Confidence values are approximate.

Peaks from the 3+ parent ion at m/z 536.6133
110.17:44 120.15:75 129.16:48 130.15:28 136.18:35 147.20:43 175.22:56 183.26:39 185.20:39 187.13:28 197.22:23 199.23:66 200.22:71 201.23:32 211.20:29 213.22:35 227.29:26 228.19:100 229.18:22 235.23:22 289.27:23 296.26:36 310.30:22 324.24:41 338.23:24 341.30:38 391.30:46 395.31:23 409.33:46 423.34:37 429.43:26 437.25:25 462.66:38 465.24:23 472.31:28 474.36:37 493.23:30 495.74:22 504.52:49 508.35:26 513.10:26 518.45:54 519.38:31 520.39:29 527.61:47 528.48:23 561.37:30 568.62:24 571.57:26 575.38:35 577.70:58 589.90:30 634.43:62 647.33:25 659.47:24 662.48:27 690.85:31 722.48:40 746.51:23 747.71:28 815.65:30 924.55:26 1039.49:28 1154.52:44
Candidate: INLLDDSDFTK[Carbamidomethyl]AAK
Probability: 0.90
Modifications: carbamidomethylation on K11
Elemental formula: C70H114N18O25
Matched intensity: 42%
Bonds covered: 10 of 13
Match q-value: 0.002
Measured neutral mass: 1606.818 Da
Order not fixed by the main ion series: I1-N2, S7-D8
Marked peaks: 120.15 (imm(F)) | 129.16 (y1-H2O) | 147.20 (y1) | 200.22 (a2 or y2-H2O) | 211.20 (b2-NH3) | 228.19 (b2) | 289.27 (y3) | 324.24 (b3-NH3) | 341.30 (b3) | 423.34 (y11^3) | 437.25 (b4-NH3) | 462.66 (y8^2) | 474.36 (y4) | 508.35 (b9-H2O^2) | 575.38 (y5) | 577.70 (y10^2) | 634.43 (y11^2) | 690.85 (y12^2) | 722.48 (y6) | 924.55 (y8) | 1039.49 (y9) | 1154.52 (y10)

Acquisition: Sample conditions: organism: Salmonella enterica serovar Typhimurium; material: cells; medium: M9CA medium with glucose. Proteins were proteolysed with trypsin. The experiment used Orbitrap Fusion Lumos as its mass spectrometer. The fragment scans are low resolution (about ±0.5 m/z).